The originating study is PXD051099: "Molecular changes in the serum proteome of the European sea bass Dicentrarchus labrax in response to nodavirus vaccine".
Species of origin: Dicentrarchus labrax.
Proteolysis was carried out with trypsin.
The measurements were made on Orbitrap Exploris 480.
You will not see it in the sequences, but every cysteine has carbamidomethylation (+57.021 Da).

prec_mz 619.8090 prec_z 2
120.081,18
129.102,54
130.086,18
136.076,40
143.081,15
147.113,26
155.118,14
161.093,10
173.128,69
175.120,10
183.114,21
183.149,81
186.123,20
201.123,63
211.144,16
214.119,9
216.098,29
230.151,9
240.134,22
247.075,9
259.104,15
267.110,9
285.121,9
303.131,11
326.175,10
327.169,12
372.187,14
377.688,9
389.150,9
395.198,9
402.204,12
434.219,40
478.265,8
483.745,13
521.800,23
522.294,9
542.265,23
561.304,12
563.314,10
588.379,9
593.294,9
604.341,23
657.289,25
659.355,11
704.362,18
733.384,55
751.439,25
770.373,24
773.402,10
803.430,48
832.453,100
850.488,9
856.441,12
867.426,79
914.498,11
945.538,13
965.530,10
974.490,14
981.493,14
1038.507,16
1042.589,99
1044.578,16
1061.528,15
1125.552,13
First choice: LSGNPLDFM[+15.9949]TK, 0.99
PTMs: oxidation on M9 | Formula: C54H87N13O18S | Theoretical neutral mass: 1237.6013 Da | Protein match: LRRCT domain-containing protein (LOC127367924, A0A8C4H426) | Location: 186-196 | Protein's organism: Dicentrarchus labrax | Order not fixed by the main ion series: L1-S2, G3-N4, M9-T10
Fragment matches: 147.113 = y1; 395.198 = y3; 542.265 = y4; 657.289 = y5; 770.373 = y6; 867.426 = y7; 434.219 = y7²⁺; 201.123 = b2; 372.187 = b4; 129.102 = y1-H2O; 130.086 = y1-NH3; 478.265 = y4-CH4SO; 593.294 = y5-CH4SO; 803.430 = y7-CH4SO; 974.490 = y9-CH4SO; 1061.528 = y10-CH4SO; 183.114 = b2-H2O; 240.134 = b3-H2O; 173.128 = a2; 230.151 = a3; 259.104 = int SGN; 120.081 = imm(F)